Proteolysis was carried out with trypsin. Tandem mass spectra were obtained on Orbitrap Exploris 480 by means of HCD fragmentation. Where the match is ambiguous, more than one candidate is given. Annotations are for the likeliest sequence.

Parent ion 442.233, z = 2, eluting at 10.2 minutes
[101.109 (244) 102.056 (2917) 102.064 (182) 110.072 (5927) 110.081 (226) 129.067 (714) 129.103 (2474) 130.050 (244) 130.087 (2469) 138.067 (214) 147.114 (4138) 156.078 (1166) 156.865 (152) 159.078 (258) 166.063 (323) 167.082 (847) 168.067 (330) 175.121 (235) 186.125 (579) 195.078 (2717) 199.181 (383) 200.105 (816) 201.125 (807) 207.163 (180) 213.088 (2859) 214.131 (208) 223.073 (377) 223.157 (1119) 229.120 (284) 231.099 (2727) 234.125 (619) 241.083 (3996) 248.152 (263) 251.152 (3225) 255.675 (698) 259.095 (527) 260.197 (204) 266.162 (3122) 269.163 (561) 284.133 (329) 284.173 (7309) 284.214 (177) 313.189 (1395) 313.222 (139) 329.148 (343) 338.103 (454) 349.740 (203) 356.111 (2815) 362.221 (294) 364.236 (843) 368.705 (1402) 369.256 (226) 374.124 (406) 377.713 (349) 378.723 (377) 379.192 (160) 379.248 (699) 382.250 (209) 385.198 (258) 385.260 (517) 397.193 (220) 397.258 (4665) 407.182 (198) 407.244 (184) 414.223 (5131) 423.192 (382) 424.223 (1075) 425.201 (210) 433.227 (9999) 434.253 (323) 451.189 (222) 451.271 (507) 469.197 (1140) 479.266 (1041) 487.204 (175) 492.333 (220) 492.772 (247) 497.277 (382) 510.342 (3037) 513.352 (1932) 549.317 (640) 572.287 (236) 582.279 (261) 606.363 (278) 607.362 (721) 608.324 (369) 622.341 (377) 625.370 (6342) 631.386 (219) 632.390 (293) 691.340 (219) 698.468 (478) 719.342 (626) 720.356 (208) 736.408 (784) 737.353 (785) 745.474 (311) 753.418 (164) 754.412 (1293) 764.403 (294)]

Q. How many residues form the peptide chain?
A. 7 residues.

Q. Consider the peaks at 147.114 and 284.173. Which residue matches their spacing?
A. Delta = 137.059; match: histidine (H) (residue mass 137.059).

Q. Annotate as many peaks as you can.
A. 147.114 = y1 +K; 284.173 = y2 +H; 397.258 = y3 +L; 510.342 = y4 +L; 255.675 = y4(2+); 625.370 = y5 +D; 313.189 = y5(2+); 754.412 = y6 +E; 377.713 = y6(2+); 259.095 = b2 +EE; 374.124 = b3 +D; 487.204 = b4 +L; 737.353 = b6 +LH; 129.103 = y1-H2O; 130.087 = y1-NH3; 266.162 = y2-H2O; 379.248 = y3-H2O; 492.333 = y4-H2O; 607.362 = y5-H2O; 736.408 = y6-H2O; 368.705 = y6-H2O(2+); 241.083 = b2-H2O; 356.111 = b3-H2O; 469.197 = b4-H2O; 582.279 = b5-H2O; 719.342 = b6-H2O; 102.056 = a1; 231.099 = a2; 433.227 = parent-H2O(2+); 201.125 = internal-DL-CO; 223.157 = internal-LH-CO; 229.120 = internal-DL; 251.152 = internal-LH; 364.236 = internal-LLH; 479.266 = internal-DLLH; 101.109 = imm(K); 110.072 = imm(H)

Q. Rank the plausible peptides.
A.
- EEDLLHK | 99%

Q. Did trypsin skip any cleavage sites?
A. Missed cleavages: none.